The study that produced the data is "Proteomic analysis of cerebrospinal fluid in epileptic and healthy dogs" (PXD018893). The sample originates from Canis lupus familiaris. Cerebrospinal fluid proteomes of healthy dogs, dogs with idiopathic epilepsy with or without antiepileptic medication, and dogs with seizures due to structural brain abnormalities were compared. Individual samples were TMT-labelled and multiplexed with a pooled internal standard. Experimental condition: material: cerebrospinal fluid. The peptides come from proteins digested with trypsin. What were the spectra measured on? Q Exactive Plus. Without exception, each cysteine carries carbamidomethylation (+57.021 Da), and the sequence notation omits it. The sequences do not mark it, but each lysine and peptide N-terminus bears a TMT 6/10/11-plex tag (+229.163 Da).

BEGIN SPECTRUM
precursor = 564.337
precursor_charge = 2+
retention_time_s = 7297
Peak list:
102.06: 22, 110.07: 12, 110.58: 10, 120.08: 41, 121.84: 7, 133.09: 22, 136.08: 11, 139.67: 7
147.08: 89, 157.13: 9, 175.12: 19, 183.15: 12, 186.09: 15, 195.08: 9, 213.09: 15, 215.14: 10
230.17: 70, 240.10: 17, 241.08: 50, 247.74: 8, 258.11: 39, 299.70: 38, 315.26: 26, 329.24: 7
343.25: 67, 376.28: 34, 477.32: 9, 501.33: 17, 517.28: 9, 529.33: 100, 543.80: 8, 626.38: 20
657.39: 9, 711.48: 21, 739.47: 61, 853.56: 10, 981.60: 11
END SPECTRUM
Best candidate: LWPLLEQ (confidence 95%)
Chemical formula: C52[13C]4H87N10[15N]O13; Calculated mass: 1126.6589 Da; Explained intensity: 58%; Bonds covered: 5 of 6; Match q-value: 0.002; Specificity: one end was not made by the enzyme; Stretches of unproven order: L5-E6
Annotation: 147.08 -> y1, 343.25 -> b1, 529.33 -> b2, 626.38 -> b3, 739.47 -> b4, 981.60 -> b6, 258.11 -> y2-H2O, 315.26 -> a1, 501.33 -> a2, 711.48 -> a4, 102.06 -> imm(E), 230.17 -> cleaved tag